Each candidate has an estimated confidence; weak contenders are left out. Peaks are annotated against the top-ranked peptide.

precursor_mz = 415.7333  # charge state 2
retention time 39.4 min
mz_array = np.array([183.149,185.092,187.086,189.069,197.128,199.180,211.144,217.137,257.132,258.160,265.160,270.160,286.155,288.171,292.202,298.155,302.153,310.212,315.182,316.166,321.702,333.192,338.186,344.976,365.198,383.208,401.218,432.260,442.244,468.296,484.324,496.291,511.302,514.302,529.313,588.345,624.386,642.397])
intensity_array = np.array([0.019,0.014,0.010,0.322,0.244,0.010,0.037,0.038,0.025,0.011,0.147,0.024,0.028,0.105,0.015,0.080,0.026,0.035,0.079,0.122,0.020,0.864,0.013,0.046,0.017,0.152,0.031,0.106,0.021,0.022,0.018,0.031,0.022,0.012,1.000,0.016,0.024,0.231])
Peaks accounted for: int IP-CO = 183.149, b2+ = 189.069, int PV = 197.128, int IP = 211.144, int VW-CO = 258.160, y4++ = 265.160, int VW = 286.155, b3+ = 302.153, int IPV = 310.212, y2-H2O+ = 315.182, y2-NH3+ = 316.166, y5++ = 321.702, y2+ = 333.192, int PVW = 383.208, y3+ = 432.260, int IPVW = 496.291, y4-H2O+ = 511.302, y4+ = 529.313, y5+ = 642.397
Best match: GMIPVWK 99%
Modified residues: none | Elemental formula: C40H63N9O8S | Precursor error: +0.0 ppm | Bonds covered: 4 of 6 | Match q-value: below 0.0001 | Protein: Peptidase S54 rhomboid domain-containing protein (CTHT_0060150, G0SEY6) | Residues: 570-576 | Precursor neutral mass: 829.452 Da | Residues the ladder does not order: G1-M2, W6-K7

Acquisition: Sampled organism(s): Thermochaetoides thermophila. Conditions of this sample: material: purified mitochondrial complex I. Proteins were digested with trypsin. Measured on Orbitrap Fusion Lumos (HCD).